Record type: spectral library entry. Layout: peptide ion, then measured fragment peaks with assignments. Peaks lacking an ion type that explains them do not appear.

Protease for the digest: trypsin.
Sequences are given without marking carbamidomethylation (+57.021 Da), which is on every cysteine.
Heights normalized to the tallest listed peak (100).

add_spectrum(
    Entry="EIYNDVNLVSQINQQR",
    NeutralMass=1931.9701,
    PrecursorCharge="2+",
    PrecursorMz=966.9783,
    ms2=[(175.120, 18, "y1"), (215.145, 54, "a2"), (243.138, 31, "b2"), (285.164, 18, "y2-H2O"), (286.147, 20, "y2-NH3"), (303.186, 18, "y2"), (327.207, 28, "internal-VNL"), (393.145, 82, "internal-YND"), (528.256, 27, "y4-NH3"), (545.277, 51, "y4"), (617.260, 27, "b5-H2O"), (658.339, 20, "y5"), (786.432, 18, "y6"), (873.446, 100, "y7"), (972.507, 68, "y8"), (1085.571, 29, "y9"), (1182.644, 20, "y10-NH3"), (1199.660, 43, "y10"), (1298.721, 22, "y11"), (1413.712, 27, "y12")]
)
How sure: almost certain, 99%

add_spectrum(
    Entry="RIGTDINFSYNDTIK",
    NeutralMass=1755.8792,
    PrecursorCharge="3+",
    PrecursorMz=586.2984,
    ms2=[(147.118, 4, "y1"), (242.201, 4, "a2"), (313.117, 12, "internal-NDT-H2O"), (327.221, 3, "b3"), (331.123, 4, "internal-NDT"), (361.246, 7, "y3"), (393.148, 4, "internal-YND"), (410.254, 6, "b4-H2O"), (428.257, 6, "b4"), (476.275, 7, "y4"), (480.175, 5, "internal-SYND"), (494.192, 4, "internal-YNDT"), (525.290, 3, "b5-H2O"), (526.271, 6, "b5-NH3"), (543.289, 100, "b5"), (590.320, 6, "y5"), (656.375, 3, "b6"), (753.391, 8, "y6"), (770.419, 14, "b7"), (840.405, 10, "y7"), (987.494, 4, "y8")]
)
How sure: almost certain, 99%

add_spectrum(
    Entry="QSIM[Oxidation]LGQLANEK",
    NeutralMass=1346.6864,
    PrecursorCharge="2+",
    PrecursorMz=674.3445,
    ms2=[(130.089, 31, "y1-NH3"), (186.092, 43, "internal-GQ"), (198.091, 68, "b2-H2O"), (199.073, 45, "b2-NH3"), (201.124, 30, "internal-SI"), (216.104, 57, "b2"), (233.132, 37, "internal-IM[Oxidation]-CO"), (258.147, 100, "y2-H2O"), (261.128, 39, "internal-IM[Oxidation]"), (276.154, 57, "y2"), (299.172, 43, "internal-LGQ"), (311.165, 68, "b3-H2O"), (312.151, 63, "b3-NH3"), (329.184, 31, "b3"), (373.179, 68, "y3-NH3"), (390.205, 81, "y3"), (444.224, 31, "y4-NH3"), (458.206, 49, "b4-H2O"), (459.186, 62, "b4-NH3"), (461.239, 82, "y4"), (476.215, 26, "b4"), (572.292, 34, "b5-NH3"), (574.333, 69, "y5"), (756.374, 49, "b7-H2O"), (759.410, 94, "y7"), (872.472, 50, "y8"), (940.497, 25, "b9-H2O"), (1019.523, 31, "y9")]
)
How sure: almost certain, 99%

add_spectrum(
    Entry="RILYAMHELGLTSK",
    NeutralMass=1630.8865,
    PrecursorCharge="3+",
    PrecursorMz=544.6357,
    ms2=[(129.109, 38, "a1"), (335.197, 12, "y3"), (383.276, 26, "b3"), (443.248, 31, "b7++"), (505.289, 25, "y5"), (507.764, 25, "b8++"), (518.347, 25, "a4"), (529.318, 31, "b4-NH3"), (546.338, 19, "b4"), (564.326, 20, "b9++"), (589.380, 37, "a5"), (617.381, 89, "b5"), (720.433, 62, "a6"), (729.403, 12, "y7-H2O"), (747.421, 12, "y7"), (748.434, 100, "b6"), (857.494, 12, "a7"), (885.461, 12, "b7")]
)
How sure: almost certain, 99%